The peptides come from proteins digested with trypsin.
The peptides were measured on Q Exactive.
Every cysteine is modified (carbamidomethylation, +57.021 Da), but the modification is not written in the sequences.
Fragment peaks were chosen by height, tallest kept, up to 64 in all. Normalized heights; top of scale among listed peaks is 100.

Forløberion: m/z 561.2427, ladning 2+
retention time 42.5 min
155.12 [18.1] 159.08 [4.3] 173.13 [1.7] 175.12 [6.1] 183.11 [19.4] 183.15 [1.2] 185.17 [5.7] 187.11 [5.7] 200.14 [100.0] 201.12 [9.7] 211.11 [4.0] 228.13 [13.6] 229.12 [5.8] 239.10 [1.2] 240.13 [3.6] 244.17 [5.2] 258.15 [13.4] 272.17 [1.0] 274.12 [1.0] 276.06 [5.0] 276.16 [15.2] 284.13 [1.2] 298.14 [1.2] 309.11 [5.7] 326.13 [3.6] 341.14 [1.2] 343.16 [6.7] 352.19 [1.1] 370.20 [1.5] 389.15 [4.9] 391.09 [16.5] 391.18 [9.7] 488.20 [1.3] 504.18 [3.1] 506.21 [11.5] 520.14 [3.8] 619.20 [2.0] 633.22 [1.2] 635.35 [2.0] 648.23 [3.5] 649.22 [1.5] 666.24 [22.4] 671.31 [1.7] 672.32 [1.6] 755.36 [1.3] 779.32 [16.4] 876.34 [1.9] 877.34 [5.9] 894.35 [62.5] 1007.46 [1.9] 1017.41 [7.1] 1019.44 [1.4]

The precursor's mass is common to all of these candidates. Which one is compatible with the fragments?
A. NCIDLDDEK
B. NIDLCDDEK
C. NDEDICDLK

B
Per candidate, the matched b and y ions number 3 for A, 8 for B and 0 for C.

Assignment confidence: very likely
Other contenders: NLDLCDDEK, long shot
Peak labels under the best match: 200.14 = a2, 201.12 = internal ID-CO, 211.11 = b2-NH3, 228.13 = b2, 229.12 = internal ID, 258.15 = y2-H2O, 274.12 = internal LC, 276.06 = internal CD, 276.16 = y2, 326.13 = b3-NH3, 343.16 = b3, 389.15 = internal DLC, 391.09 = internal CDD, 391.18 = y3, 488.20 = y4-H2O, 504.18 = internal DLCD, 506.21 = y4, 520.14 = internal CDDE, 648.23 = y5-H2O, 649.22 = y5-NH3, 666.24 = y5, 779.32 = y6, 876.34 = y7-H2O, 894.35 = y7